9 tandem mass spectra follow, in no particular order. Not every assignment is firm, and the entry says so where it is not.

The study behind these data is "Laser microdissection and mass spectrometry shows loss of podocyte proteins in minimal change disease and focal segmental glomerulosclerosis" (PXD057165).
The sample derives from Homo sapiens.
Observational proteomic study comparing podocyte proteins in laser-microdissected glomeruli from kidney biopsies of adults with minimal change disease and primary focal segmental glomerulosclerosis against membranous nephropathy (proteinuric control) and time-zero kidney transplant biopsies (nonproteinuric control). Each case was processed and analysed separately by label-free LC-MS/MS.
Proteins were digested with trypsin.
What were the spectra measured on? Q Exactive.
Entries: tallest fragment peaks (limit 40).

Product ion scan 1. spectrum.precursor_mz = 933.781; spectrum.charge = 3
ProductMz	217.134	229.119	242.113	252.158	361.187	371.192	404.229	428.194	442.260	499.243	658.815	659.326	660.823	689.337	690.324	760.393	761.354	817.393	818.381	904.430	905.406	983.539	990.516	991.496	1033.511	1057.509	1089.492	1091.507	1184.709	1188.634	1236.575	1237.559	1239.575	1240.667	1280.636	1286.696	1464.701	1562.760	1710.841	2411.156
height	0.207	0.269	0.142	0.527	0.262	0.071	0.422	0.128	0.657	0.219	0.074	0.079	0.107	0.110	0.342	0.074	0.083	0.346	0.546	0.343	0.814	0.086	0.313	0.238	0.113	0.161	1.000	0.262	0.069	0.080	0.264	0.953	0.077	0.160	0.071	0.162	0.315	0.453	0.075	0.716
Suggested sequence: SGPFGQIFRPDN[Deamidated]FVFGQSGAGNNWAK
Assignment confidence: 0.55
Other candidates: SGPFGQIFRPDNFVFGQSGAGNN[Deamidated]WAK 0.20
The peaks do not settle the modification site.
Fragment assignments for the first candidate:
ion	m/z
b(3)	242.113
y(3)	404.229
b(5)-H2O	428.194
y(6)	689.337
y(8)	817.393
y(9)	904.430
y(17)(2+)	905.406
b(9)	990.516
y(11)	1089.492
y(12)	1236.575
b(13)	1464.701
b(15)	1710.841
y(22)	2411.156

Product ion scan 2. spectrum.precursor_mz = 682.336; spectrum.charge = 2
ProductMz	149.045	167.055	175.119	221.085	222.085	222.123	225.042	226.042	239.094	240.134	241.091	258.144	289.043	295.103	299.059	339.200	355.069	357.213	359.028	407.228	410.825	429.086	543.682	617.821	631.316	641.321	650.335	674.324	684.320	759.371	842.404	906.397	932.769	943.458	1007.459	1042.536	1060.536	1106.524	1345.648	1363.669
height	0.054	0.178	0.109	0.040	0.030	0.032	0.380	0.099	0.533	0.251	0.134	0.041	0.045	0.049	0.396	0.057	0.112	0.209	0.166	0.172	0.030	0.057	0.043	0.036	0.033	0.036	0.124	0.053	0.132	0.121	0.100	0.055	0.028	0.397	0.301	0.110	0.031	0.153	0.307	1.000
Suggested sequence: EKVTM[Oxidation]QNLNDR
Assignment confidence: 0.99
Mods: oxidation on M5
Fragment assignments:
ion	m/z
y(1)	175.119
b(2)-H2O	240.134
b(2)	258.144
b(3)-H2O	339.200
b(3)	357.213
y(10)(2+)	617.821
y(5)	631.316
precursor-CH4SO(2+)	650.335
y(6)	759.371
y(7)	906.397
b(8)-NH3	943.458
y(8)	1007.459
y(9)	1106.524
precursor	1363.669

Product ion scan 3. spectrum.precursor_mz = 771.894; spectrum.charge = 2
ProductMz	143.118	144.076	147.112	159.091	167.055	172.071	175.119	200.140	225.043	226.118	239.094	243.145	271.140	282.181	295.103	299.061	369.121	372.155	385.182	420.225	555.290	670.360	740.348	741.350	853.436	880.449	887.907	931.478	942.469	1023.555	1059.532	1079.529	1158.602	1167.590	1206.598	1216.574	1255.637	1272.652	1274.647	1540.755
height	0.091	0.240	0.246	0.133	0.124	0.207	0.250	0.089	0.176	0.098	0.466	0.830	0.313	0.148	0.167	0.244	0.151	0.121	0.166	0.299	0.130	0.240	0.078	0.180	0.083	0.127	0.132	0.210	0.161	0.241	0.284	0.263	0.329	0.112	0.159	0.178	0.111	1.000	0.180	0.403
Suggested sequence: [Carbamidomethyl]-NVNVQNFHISWK
Assignment confidence: 0.85
Mods: carbamidomethylation on the N-terminus; From protein: Alpha-actinin-4 (ACTN4, O43707)
Fragment assignments:
ion	m/z
a(1)	144.076
y(1)	147.112
imm. W	159.091
b(1)	172.071
a(2)	243.145
b(2)	271.140
b(3)	385.182
y(3)	420.225
y(5)	670.360
y(7)	931.478
y(8)	1059.532
y(9)	1158.602
y(10)-NH3	1255.637
y(10)	1272.652

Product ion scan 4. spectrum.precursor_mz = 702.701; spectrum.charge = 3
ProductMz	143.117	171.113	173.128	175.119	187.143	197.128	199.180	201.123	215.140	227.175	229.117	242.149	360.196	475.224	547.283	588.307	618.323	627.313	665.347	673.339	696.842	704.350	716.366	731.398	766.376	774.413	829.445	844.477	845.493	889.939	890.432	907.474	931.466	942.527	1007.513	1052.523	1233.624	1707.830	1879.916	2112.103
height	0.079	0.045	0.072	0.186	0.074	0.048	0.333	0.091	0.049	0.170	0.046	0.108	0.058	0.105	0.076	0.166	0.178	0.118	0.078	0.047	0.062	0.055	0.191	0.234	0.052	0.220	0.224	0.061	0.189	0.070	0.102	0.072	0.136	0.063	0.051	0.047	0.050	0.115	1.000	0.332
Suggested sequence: no confident match

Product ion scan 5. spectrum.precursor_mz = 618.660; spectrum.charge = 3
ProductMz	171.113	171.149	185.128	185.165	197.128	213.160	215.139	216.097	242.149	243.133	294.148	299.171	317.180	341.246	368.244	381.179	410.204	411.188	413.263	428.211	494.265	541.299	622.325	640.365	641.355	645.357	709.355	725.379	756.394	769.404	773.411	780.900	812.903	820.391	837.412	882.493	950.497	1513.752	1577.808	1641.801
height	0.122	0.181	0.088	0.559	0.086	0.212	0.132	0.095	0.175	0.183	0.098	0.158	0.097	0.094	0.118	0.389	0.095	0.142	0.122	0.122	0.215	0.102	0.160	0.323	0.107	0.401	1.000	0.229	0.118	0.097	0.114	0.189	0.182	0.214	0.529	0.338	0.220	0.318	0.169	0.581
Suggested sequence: VLQGLEIELQSQLSM[Oxidation]K, carrying a sodium ion in place of a proton (+21.982 Da) at an undetermined site
Assignment confidence: 0.90
From protein: Keratin, type I cytoskeletal 16 (KRT16, P08779)
Fragment assignments:
ion	m/z
int. GL	171.113
a(2)	185.165
b(2)	213.160
int. LE-CO	215.139
int. QS	216.097
int. LQ	242.149
int. LE	243.133
y(2)	294.148
int. LQG	299.171
y(3)-CH4SO	317.180
y(3)	381.179
y(7)-H2O(2+)	410.204
int. QGLE	428.211
y(4)	494.265
y(5)	622.325
b(6)	640.365
y(6)-CH4SO	645.357
y(6)	709.355
y(7)-CH4SO	773.411
y(14)-NH3(2+)	812.903
y(7)-NH3	820.391
y(7)	837.412
y(8)	950.497
y(13)	1513.752
y(14)-CH4SO	1577.808
y(14)	1641.801

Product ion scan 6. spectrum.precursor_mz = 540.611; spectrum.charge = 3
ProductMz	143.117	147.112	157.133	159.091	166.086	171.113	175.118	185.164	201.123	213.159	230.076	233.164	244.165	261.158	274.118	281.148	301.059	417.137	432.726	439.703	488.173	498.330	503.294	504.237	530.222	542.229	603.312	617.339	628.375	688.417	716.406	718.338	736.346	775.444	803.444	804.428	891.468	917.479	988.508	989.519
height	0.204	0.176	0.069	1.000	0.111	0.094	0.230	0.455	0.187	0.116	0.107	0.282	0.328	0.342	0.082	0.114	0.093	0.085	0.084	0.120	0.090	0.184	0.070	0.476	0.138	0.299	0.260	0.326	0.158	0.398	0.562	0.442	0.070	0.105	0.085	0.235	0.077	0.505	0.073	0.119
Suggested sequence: NVK[Methyl]FNVWDVGGQDK
Assignment confidence: 0.85
Mods: methylation on K3; From protein: ADP-ribosylation factor 6 (ARF6, P62330)
Fragment assignments:
ion	m/z
y(1)	147.112
imm. W	159.091
b(4)	503.294
y(5)	504.237
y(6)	603.312
b(5)	617.339
a(6)	688.417
b(6)	716.406
y(7)	718.338

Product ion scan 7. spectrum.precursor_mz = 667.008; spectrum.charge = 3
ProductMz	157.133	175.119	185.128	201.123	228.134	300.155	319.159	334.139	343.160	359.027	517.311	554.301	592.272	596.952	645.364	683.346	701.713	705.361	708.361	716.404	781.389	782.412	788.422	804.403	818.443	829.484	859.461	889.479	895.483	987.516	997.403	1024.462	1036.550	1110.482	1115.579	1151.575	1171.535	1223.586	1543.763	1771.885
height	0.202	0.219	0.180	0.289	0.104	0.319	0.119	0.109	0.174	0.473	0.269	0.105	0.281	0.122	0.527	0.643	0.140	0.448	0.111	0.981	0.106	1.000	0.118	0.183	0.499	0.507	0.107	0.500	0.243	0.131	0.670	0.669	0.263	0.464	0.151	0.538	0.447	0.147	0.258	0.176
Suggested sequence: LNDLEDALQQAK[Carbamidomethyl]EDLAR
Assignment confidence: 0.30
Other candidates: LNDLEDALQQAKE[Carbamidomethyl]DLAR 0.05
The peaks do not settle the modification site.
Fragment assignments for the first candidate:
ion	m/z
y(1)	175.119
b(2)	228.134
b(3)	343.160
y(6)	788.422
y(7)	859.461
y(8)	987.516
y(9)	1115.579
y(13)	1543.763
y(15)	1771.885

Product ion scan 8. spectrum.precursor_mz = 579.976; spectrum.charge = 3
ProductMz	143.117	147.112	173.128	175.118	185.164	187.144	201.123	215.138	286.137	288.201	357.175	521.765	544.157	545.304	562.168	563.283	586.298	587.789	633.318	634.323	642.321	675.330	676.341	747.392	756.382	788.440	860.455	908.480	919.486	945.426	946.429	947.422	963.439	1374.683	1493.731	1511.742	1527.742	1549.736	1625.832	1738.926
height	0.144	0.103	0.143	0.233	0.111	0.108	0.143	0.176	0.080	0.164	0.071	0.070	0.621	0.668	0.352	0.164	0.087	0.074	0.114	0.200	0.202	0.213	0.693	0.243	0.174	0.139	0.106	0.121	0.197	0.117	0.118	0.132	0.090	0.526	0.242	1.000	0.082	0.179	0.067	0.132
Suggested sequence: LLHSLDQAK[Carbamidomethyl]EELER
Assignment confidence: 0.40
Fragment assignments:
ion	m/z
y(1)	175.118
int. LDQ	357.175
y(8)-NH3(2+)	521.765
y(9)(2+)	587.789
y(5)	675.330
y(12)(2+)	756.382
y(6)	860.455
y(11)	1374.683
y(12)-H2O	1493.731
y(12)	1511.742

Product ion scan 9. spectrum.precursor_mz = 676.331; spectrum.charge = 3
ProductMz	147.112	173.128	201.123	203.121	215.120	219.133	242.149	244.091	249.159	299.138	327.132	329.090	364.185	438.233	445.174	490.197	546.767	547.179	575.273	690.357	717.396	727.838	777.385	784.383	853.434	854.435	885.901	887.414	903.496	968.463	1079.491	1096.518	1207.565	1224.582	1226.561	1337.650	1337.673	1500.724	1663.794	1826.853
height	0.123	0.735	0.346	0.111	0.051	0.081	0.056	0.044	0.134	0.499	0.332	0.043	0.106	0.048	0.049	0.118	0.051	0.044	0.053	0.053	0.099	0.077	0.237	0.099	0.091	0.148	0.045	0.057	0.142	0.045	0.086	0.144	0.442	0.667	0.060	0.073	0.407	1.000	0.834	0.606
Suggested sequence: SLYYYIQQDTK[Methyl]GDYQK
Assignment confidence: 0.75
Other candidates: SLYYYIQQDTKGD[Methyl]YQK 0.10
The peaks do not settle the modification site.
Fragment assignments for the first candidate:
ion	m/z
y(1)	147.112
a(2)	173.128
b(2)	201.123
int. IQ	242.149
int. QD	244.091
int. YY-CO	299.138
int. YY	327.132
b(3)	364.185
y(3)	438.233
int. YYY	490.197
y(7)	853.434
y(8)	968.463
y(9)-NH3	1079.491
y(9)	1096.518
y(10)-NH3	1207.565
y(10)	1224.582
y(11)	1337.673
y(12)	1500.724
y(13)	1663.794
y(14)	1826.853